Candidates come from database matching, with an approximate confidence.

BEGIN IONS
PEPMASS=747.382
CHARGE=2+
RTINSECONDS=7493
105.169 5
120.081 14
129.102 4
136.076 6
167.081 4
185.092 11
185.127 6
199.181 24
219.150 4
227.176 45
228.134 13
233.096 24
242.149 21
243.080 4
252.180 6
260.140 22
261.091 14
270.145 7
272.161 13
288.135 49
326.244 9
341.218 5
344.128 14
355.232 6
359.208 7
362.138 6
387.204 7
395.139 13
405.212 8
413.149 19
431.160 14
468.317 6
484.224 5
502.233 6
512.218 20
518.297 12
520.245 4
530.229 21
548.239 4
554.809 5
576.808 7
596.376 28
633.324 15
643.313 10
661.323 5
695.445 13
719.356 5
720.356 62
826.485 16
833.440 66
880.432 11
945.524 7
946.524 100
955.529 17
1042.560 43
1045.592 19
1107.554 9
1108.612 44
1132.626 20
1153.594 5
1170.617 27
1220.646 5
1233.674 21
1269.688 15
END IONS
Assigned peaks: 185.13 y_1, 242.15 y_2, 405.21 y_3, 518.30 y_4, 633.32 y_5, 720.36 y_6, 833.44 y_7, 946.52 y_8, 1045.59 y_9, 1132.63 y_10, 1233.67 y_11, 261.09 b_2, 362.14 b_3, 548.24 b_5, 661.32 b_6, 387.20 y_3-18, 243.08 b_2-18, 344.13 b_3-18, 431.16 b_4-18, 530.23 b_5-18, 643.31 b_6-18, 233.10 a_2, 520.25 a_5, 199.18 internal LI-28, 227.18 internal LI, 326.24 internal VLI, 136.08 immonium Y
Top candidate: EMTSVLISDLYGR(+10.01)
Confidence: very strong, 99%
Mods: a heavy SILAC label on R13
Explained intensity: 53%
Bond coverage: 11 of 12
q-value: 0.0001
Measured neutral mass: 1492.749 Da

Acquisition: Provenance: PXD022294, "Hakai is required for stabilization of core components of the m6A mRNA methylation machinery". The sample was sourced from Drosophila melanogaster. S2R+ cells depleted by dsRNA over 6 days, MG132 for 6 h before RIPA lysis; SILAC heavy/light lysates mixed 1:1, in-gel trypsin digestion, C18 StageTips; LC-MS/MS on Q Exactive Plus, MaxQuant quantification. Cleaved with trypsin. Fragment spectra were generated by HCD and measured on Q Exactive Plus.